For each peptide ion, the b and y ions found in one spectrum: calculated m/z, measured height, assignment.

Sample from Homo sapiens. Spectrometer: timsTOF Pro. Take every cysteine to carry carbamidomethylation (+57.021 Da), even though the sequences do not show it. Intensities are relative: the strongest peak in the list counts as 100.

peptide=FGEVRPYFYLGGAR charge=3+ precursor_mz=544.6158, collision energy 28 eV
1159.557 : 63 b9
1043.531 : 72 y9
996.494 : 8 b8
849.425 : 58 b7
783.415 : 33 y7
742.886 : 100 y13(2+)
714.375 : 53 y12(2+)
649.854 : 86 y11(2+)
636.346 : 74 y6
600.320 : 54 y10(2+)
589.309 : 57 b5
473.283 : 75 y5
425.216 : 54 b7(2+)
360.199 : 74 y4

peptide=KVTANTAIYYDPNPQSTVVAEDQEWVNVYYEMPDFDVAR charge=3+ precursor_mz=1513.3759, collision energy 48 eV
1649.754 : 22 y28(2+)
1648.791 : 17 b29(2+)
1618.721 : 17 y13
1567.259 : 26 b28(2+)
1544.206 : 32 y26(2+)
1504.678 : 29 y12
1460.704 : 39 b26(2+)
1431.650 : 11 y24(2+)
1405.609 : 27 y11
1242.546 : 22 y10
1240.621 : 16 b11
1132.066 : 35 b21(2+)
1125.594 : 20 b10
1079.483 : 19 y9
982.492 : 34 b18(2+)
962.531 : 27 b9
952.438 : 38 y15(2+)
950.440 : 43 y8
819.400 : 100 y7
809.864 : 25 y13(2+)
799.467 : 31 b8
722.347 : 42 y6
686.383 : 27 b7
669.340 : 19 b12(2+)
615.346 : 31 b6
607.320 : 46 y5
460.251 : 18 y4
400.255 : 4 b4
345.224 : 48 y3
246.156 : 27 y2

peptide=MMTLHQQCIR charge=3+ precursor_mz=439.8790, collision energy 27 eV
954.494 : 23 y7
841.410 : 36 y6
704.351 : 92 y5
593.795 : 38 y9(2+)
576.292 : 93 y4
528.274 : 42 y8(2+)
477.751 : 36 y7(2+)
448.234 : 21 y3
421.208 : 100 y6(2+)
364.136 : 22 b3

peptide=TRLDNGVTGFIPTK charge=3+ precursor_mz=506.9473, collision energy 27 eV
1061.537 : 43 b10
862.503 : 25 y8
857.448 : 36 b8
763.435 : 71 y7
756.400 : 58 b7
662.387 : 68 y6
657.331 : 87 b6
631.343 : 26 y12(2+)
605.366 : 22 y5
600.310 : 23 b5
517.287 : 43 y10(2+)
486.267 : 30 b4
458.297 : 31 y4
429.227 : 61 b8(2+)
382.221 : 44 y7(2+)
371.240 : 53 b3
345.213 : 100 y3
329.169 : 46 b6(2+)
258.156 : 42 b2
248.160 : 52 y2

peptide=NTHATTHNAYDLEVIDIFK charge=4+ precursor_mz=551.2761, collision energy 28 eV
1111.492 : 5 b10
948.428 : 15 b9
877.391 : 5 b8
863.487 : 9 y7
784.360 : 22 b14(2+)
763.348 : 27 b7
734.826 : 44 b13(2+)
734.445 : 26 y6
670.305 : 36 b12(2+)
635.376 : 65 y5
627.834 : 16 y10(2+)
626.289 : 21 b6
613.763 : 100 b11(2+)
556.249 : 27 b10(2+)
525.242 : 21 b5
522.292 : 13 y4
474.718 : 52 b9(2+)
439.199 : 41 b8(2+)
424.194 : 10 b4
407.265 : 14 y3
382.178 : 28 b7(2+)
353.157 : 18 b3
294.181 : 21 y2

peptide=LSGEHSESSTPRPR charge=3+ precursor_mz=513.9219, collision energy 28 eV
713.837 : 51 y13(2+)
670.321 : 61 y12(2+)
577.289 : 100 y10(2+)
525.326 : 31 y4
508.760 : 77 y9(2+)
400.722 : 6 y7(2+)
263.166 : 75 y4(2+)

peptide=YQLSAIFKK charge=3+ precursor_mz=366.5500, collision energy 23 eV
693.429 : 51 y6
606.397 : 53 y5
422.276 : 100 y3
403.760 : 88 y7(2+)
292.129 : 53 b2
275.208 : 34 y2

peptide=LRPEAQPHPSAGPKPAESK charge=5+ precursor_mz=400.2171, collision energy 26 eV
1241.639 : 36 b12
1068.568 : 41 y11
929.495 : 54 b8
884.484 : 23 y9
695.383 : 84 b6
659.372 : 91 y6
567.325 : 93 b5
534.788 : 100 y11(2+)
531.277 : 87 y5
496.288 : 55 b4
486.261 : 72 y10(2+)
434.225 : 68 y4
367.245 : 63 b3
363.187 : 68 y3
270.192 : 56 b2
234.145 : 88 y2

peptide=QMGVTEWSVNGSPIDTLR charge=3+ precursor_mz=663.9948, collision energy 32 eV
1158.611 : 25 y11
1071.579 : 26 y10
972.511 : 61 y9
919.398 : 38 b8
858.468 : 36 y8
832.366 : 25 b7
801.446 : 19 y7
714.414 : 100 y6
646.286 : 28 b6
617.362 : 55 y5
517.244 : 62 b5
504.278 : 35 y4
416.196 : 32 b4
401.227 : 55 y7(2+)
389.251 : 78 y3
357.711 : 76 y6(2+)
317.128 : 31 b3

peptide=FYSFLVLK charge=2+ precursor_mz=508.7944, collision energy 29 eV
869.513 : 39 y7
706.450 : 100 y6
619.418 : 88 y5
472.349 : 43 y4
398.171 : 73 b3
359.265 : 16 y3
260.197 : 34 y2

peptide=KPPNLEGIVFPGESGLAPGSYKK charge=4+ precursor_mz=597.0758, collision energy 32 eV
1290.669 : 18 y13
1193.616 : 5 y12
1136.595 : 10 y11
1095.620 : 9 b10
1007.552 : 12 y10
948.551 : 36 b9
920.520 : 15 y9
863.499 : 11 y8
849.483 : 56 b8
750.414 : 15 y7
736.399 : 38 b7
719.372 : 35 y14(2+)
689.872 : 20 b13(2+)
679.377 : 100 y6
645.838 : 45 y13(2+)
582.325 : 17 y5
550.335 : 21 b5
525.303 : 6 y4
438.271 : 19 y3
437.251 : 20 b4
432.253 : 14 y8(2+)
425.245 : 27 b8(2+)
368.703 : 17 b7(2+)
340.192 : 29 y6(2+)
275.208 : 21 y2
226.155 : 38 b2

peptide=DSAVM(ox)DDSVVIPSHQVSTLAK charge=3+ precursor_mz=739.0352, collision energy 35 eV
1279.737 : 60 y12
1180.668 : 43 y11
1148.514 : 67 b11
1067.584 : 17 y10
921.967 : 71 y17(2+)
883.500 : 67 y8
848.449 : 52 y16(2+)
746.441 : 52 y7
689.906 : 95 y13(2+)
640.372 : 77 y12(2+)
618.382 : 65 y6
590.838 : 74 y11(2+)
534.296 : 70 y10(2+)
520.207 : 65 b5
519.314 : 28 y5
485.769 : 100 y9(2+)
373.172 : 73 b4

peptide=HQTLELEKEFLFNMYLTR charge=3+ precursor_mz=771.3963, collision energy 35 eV
1108.563 : 58 b9
1088.061 : 100 y17(2+)
1057.550 : 46 y8
1024.032 : 88 y16(2+)
1019.011 : 36 b16(2+)
979.521 : 85 b8
944.466 : 48 y7
916.966 : 76 y14(2+)
852.445 : 43 y13(2+)
851.426 : 90 b7
797.397 : 43 y6
758.396 : 48 b12(2+)
731.382 : 16 y11(2+)
722.383 : 37 b6
684.862 : 58 b11(2+)
683.354 : 51 y5
628.320 : 92 b10(2+)
609.299 : 95 b5
554.785 : 84 b9(2+)
552.314 : 60 y4
529.279 : 8 y8(2+)
480.257 : 58 b4
472.737 : 93 y7(2+)
389.251 : 65 y3
342.181 : 68 y5(2+)
276.167 : 56 y2
266.125 : 58 b2

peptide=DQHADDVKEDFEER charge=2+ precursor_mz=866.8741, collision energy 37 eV
1281.559 : 20 y10
1051.505 : 76 y8
952.437 : 100 y7
824.342 : 74 y6
580.273 : 46 y4
452.189 : 74 b4
381.152 : 63 b3
304.162 : 56 y2